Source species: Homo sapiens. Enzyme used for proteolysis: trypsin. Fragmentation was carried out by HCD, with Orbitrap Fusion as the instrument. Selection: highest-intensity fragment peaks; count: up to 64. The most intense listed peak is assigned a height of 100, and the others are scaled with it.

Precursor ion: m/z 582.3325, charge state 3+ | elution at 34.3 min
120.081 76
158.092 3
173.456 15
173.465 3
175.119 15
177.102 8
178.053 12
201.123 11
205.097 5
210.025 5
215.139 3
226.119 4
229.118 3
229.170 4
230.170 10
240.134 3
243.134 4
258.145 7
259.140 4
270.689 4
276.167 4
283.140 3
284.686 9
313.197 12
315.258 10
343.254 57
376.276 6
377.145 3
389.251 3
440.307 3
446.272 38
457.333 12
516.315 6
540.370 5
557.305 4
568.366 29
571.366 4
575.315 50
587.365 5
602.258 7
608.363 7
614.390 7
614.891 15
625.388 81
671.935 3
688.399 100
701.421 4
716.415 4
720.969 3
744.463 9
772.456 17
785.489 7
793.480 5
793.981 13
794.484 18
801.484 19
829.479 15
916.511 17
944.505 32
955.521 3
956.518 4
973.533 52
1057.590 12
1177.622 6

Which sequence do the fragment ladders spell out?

With m/z 582.3325 and charge 3+, the precursor has a neutral mass of 1743.976 Da.

The y ladder begins at 19.018 (water plus a proton) and is read from the C-terminus:
y1 175.119: +156.101 = R
y2 276.167: +101.048 = T
y3 389.251: +113.084 = L/I
y4 446.272: +57.021 = G
y5 575.315: +129.043 = E
y6 688.399: +113.084 = L/I
y7 801.484: +113.085 = L/I
y8 916.511: +115.027 = possibly D
y9 973.533: +57.022 = G
y11 1177.622: +204.089 = a gap that may be F + G (this step gives no order)
What is left from the last y ion to MH+: 567.36 = an unassigned stretch

Starting from a proton (1.007), the b series reads from the N-terminus:
b1 343.254: +342.247 = L/I with the terminal +229.16
b2 440.307: +97.053 = P
b3 568.366: +128.059 = Q
b4 625.388: +57.022 = G
b5 772.456: +147.068 = F
b6 829.479: +57.023 = G
b7 944.505: +115.026 = possibly D
b8 1057.590: +113.085 = L/I

Putting the steps together: (tmt)-LPQGFG(115.026 Da)LLEGLTR. This is not a full sequence. Any L could be I.

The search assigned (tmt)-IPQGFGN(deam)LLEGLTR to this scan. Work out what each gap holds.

115.026: N(deam), 115.027 by calculation
The peptide's calculated mass is 1743.972 Da.

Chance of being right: 99%
Peak assignments:
120.081 → Imm-F
158.092 → y1-NH3
175.119 → y1
177.102 → int(GF-CO)
201.123 → int(N(deam)L-CO)
205.097 → int(GF)
215.139 → int(LT)
226.119 → int(PQ)
229.118 → int(N(deam)L)
230.170 → tag ion
243.134 → int(LE)
259.140 → y2-NH3
276.167 → y2
283.140 → int(PQG)
315.258 → a1
343.254 → b1
377.145 → int(GFGN(deam))
389.251 → y3
440.307 → b2
446.272 → y4
540.370 → a3
557.305 → y5-H2O
568.366 → b3
575.315 → y5
602.258 → int(PQGFGN(deam))
608.363 → b4-NH3
625.388 → b4
688.399 → y6
744.463 → a5
772.456 → b5
801.484 → y7
829.479 → b6
916.511 → y8
944.505 → b7
955.521 → y9-H2O
956.518 → y9-H2O isotope
973.533 → y9
1057.590 → b8
1177.622 → y11